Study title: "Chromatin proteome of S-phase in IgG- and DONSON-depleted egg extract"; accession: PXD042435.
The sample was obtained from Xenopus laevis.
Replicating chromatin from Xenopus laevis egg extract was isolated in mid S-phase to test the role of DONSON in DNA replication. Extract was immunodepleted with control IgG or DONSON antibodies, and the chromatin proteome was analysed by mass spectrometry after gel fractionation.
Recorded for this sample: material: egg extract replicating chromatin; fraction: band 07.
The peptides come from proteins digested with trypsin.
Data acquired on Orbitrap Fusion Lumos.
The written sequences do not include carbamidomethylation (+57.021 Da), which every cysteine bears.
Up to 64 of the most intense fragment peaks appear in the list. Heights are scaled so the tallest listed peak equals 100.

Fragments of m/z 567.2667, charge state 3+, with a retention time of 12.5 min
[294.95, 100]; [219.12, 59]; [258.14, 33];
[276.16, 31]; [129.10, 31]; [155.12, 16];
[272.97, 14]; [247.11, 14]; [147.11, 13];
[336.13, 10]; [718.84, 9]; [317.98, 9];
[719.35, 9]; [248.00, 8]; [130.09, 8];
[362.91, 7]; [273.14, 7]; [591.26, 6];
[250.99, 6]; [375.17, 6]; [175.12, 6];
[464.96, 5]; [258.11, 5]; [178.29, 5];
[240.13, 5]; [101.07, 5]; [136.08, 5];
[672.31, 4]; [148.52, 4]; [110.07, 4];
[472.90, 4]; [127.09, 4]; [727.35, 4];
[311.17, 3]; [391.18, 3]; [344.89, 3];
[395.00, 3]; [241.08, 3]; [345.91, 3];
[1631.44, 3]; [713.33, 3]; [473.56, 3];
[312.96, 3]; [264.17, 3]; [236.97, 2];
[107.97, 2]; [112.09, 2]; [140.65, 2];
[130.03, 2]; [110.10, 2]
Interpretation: M(ox)VQEADKYKAEDEK
Match probability: 99%
Modifications: oxidation on M1
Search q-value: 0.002
Source protein: Heat shock 70 kDa protein (hspa1l.S, Q8AVE2)
Protein positions: 518-531
Organism: Xenopus laevis
Observed mass: 1698.778 Da
Order not shown by the fragments: M1-V2, E4-K9, A10-E11
Peaks accounted for:
[294.95, 100] [?]; [219.12, 59] [a2]; [258.14, 33] [y2-H2O];
[276.16, 31] [y2]; [129.10, 31] [y1-H2O]; [155.12, 16] [?];
[272.97, 14] [?]; [247.11, 14] [b2]; [147.11, 13] [y1];
[336.13, 10] [?]; [718.84, 9] [y12-NH3^2]; [317.98, 9] [?];
[719.35, 9] [?]; [248.00, 8] [?]; [130.09, 8] [y1-NH3];
[362.91, 7] [?]; [273.14, 7] [?]; [591.26, 6] [y5];
[250.99, 6] [?]; [375.17, 6] [b3]; [175.12, 6] [?];
[464.96, 5] [?]; [258.11, 5] [?]; [178.29, 5] [?];
[240.13, 5] [?]; [101.07, 5] [immonium Q]; [136.08, 5] [immonium Y];
[672.31, 4] [?]; [148.52, 4] [?]; [110.07, 4] [?];
[472.90, 4] [?]; [127.09, 4] [?]; [727.35, 4] [y12^2];
[311.17, 3] [b3-CH4SO]; [391.18, 3] [y3]; [344.89, 3] [?];
[395.00, 3] [?]; [241.08, 3] [?]; [345.91, 3] [?];
[1631.44, 3] [?]; [713.33, 3] [?]; [473.56, 3] [?];
[312.96, 3] [?]; [264.17, 3] [?]; [236.97, 2] [?];
[107.97, 2] [?]; [112.09, 2] [?]; [140.65, 2] [?];
[130.03, 2] [?]; [110.10, 2] [?]